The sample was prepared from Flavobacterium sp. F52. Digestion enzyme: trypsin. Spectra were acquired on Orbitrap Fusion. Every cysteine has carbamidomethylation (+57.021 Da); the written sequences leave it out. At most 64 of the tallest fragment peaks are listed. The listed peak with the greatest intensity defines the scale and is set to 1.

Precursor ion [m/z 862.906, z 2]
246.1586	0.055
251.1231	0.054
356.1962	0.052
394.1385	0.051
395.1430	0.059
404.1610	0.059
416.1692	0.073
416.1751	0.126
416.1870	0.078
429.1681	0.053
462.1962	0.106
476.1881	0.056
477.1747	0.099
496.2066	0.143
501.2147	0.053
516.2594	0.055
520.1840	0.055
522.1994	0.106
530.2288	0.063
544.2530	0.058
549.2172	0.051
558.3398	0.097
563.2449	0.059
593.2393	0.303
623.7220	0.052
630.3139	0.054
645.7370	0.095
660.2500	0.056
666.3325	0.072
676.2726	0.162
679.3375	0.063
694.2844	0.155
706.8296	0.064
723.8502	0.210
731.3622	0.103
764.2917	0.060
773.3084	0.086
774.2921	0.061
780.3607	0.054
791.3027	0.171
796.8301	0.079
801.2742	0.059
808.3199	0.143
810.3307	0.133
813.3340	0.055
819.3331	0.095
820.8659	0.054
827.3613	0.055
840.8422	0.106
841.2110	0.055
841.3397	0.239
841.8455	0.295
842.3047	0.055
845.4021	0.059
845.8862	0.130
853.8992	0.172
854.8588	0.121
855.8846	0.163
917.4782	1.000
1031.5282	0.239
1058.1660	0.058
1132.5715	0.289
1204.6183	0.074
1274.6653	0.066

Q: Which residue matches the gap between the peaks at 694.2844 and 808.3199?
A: The peaks are 114.0355 apart, matching asparagine (N) with residue mass 114.0429.

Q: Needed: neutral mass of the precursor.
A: First m/z − 1.00728, then × 2: 1723.797 Da.

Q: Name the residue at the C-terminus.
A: Arginine (R)

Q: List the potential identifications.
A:
1) FMN[Deamidated]GAATNPDFNVVAR, probability 98%

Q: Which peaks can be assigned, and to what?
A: 917.4782: y8, 593.2393: b6, 1132.5715: y10, 1031.5282: y9, 723.8502: y14++, 853.8992: p-H2O++, 791.3027: b8-NH3, 676.2726: b7-H2O, 694.2844: b7, 808.3199: b8, 522.1994: b5, 558.3398: y5, 666.3325: y13++, 1274.6653: y12, 246.1586: y2, 516.2594: y9++, 251.1231: a2, 780.3607: y15-H2O++, 394.1385: b3

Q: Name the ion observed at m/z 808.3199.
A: m/z 808.3199 is due to b8, that is, the first 8 residues (FMNGAATN), charge 1+.